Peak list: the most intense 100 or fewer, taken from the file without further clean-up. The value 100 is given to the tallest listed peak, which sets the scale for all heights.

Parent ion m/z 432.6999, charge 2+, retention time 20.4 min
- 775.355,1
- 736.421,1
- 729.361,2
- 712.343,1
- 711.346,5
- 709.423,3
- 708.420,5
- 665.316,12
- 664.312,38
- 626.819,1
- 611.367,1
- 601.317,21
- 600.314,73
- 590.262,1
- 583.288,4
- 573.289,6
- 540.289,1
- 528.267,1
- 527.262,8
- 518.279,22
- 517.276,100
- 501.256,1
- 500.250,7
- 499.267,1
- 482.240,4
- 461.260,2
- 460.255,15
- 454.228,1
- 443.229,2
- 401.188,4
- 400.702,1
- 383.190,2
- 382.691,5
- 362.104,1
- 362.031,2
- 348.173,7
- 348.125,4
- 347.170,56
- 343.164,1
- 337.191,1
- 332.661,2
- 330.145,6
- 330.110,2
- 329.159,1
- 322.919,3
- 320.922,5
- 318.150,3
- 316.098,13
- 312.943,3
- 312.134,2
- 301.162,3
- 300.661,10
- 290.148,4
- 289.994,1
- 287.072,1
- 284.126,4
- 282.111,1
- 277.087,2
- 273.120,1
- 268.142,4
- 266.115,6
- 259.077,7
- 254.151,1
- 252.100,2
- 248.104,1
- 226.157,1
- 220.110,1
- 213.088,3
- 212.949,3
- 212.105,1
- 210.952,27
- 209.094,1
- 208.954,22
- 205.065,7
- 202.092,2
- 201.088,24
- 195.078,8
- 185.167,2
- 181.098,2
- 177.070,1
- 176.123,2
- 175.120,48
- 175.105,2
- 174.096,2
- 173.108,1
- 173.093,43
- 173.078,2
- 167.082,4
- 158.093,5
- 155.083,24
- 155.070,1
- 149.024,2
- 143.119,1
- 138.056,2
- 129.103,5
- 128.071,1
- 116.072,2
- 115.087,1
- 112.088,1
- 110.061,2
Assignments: [(175.12, "y1"), (290.15, "y2"), (347.17, "y3"), (460.26, "y4"), (517.28, "y5"), (664.31, "y6"), (332.66, "y6²⁺"), (201.09, "b2"), (348.13, "b3"), (158.09, "y1-NH3"), (273.12, "y2-NH3"), (329.16, "y3-H2O"), (330.15, "y3-NH3"), (443.23, "y4-NH3"), (499.27, "y5-H2O"), (500.25, "y5-NH3"), (600.31, "y6-CH4SO"), (300.66, "y6-CH4SO²⁺"), (729.36, "y7-CH4SO"), (284.13, "b3-CH4SO"), (330.11, "b3-H2O"), (173.09, "a2"), (400.70, "prec-CH4SO²⁺"), (177.07, "internal M[Oxidation]G-CO"), (205.07, "internal M[Oxidation]G"), (259.08, "internal EM[Oxidation]-H2O"), (277.09, "internal EM[Oxidation]"), (318.15, "internal M[Oxidation]GL"), (343.16, "internal GLGD"), (112.09, "immonium R-NH3"), (174.10, "a2+i"), (176.12, "y1+i"), (202.09, "b2+i"), (301.16, "y6-CH4SO²⁺+i"), (348.17, "y3+i"), (461.26, "y4+i"), (501.26, "y5-NH3+i"), (518.28, "y5+i"), (601.32, "y6-CH4SO+i"), (665.32, "y6+i")]
Proposed peptides:
* AEM[Oxidation]GLGDR (confidence 0.99)
Elemental formula: C33H57N11O14S | Monoisotopic mass: 863.3807 Da | Error: +5.2 ppm | Bond coverage: 6 of 7 | Neutral mass: 863.385 Da

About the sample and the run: Biological source: Homo sapiens. Digest: trypsin. Fragmentation mode: HCD.